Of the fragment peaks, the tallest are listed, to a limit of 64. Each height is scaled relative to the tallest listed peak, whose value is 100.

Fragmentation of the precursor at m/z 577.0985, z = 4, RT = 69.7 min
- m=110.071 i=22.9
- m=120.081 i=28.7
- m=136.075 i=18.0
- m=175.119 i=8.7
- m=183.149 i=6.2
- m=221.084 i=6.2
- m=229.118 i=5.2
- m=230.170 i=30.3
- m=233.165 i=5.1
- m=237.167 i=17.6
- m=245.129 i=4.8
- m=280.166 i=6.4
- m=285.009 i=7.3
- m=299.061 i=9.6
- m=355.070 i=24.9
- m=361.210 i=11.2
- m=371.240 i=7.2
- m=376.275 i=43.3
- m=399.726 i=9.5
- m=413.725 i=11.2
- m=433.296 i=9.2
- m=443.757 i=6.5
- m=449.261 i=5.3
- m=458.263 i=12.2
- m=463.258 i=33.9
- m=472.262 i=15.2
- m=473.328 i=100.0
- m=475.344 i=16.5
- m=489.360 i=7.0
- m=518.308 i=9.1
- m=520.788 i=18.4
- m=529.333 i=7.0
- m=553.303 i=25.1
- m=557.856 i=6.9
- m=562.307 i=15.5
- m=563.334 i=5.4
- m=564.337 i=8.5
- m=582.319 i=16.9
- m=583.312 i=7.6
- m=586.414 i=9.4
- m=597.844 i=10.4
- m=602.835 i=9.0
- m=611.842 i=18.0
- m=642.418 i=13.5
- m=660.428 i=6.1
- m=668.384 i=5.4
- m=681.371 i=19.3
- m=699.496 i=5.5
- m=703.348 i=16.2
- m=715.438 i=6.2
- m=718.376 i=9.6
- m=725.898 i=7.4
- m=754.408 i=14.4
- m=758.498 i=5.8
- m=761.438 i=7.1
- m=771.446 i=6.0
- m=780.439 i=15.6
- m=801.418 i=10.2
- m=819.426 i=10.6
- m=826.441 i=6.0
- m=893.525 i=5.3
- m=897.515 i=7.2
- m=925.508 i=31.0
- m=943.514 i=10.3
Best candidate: [TMT6plex]-QSHPFVPTVLDGVLLPK[TMT6plex] 0.99
Chemical formula: C103[13C]8H179N23[15N]2O27; Calculated monoisotopic mass: 2304.3611 Da; Explained intensity: 54%; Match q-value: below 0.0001; Organism: Mus musculus; Stretches of unproven order: Q1-H3, P4-F5, P7-T8
Annotated peaks: {"y2": 473.328, "y1": 376.275, "b6^2+": 463.258, "b6": 925.508, "tag ion": 230.170, "imm(F)": 120.081, "b8-H2O^2+": 553.303, "imm(H)": 110.071, "b9^2+": 611.842, "y2^2+": 237.167, "b3": 582.319, "b8^2+": 562.307, "b12^2+": 754.408, "b5^2+": 413.725, "y3": 586.414, "b9-H2O^2+": 602.835, "PTVLDG internal": 583.312, "b11^2+": 725.898, "a6": 897.515, "b5": 826.441, "y4": 699.496, "b10^2+": 668.384, "LD internal": 229.118, "PF internal": 245.129}

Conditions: The sample was obtained from Mus musculus. Sample details: strain: C57BL/6N; sex: male and female mixed in TMT set. Enzyme used for proteolysis: trypsin. For these measurements the instrument was Orbitrap Exploris 240 and fragmentation was done by HCD.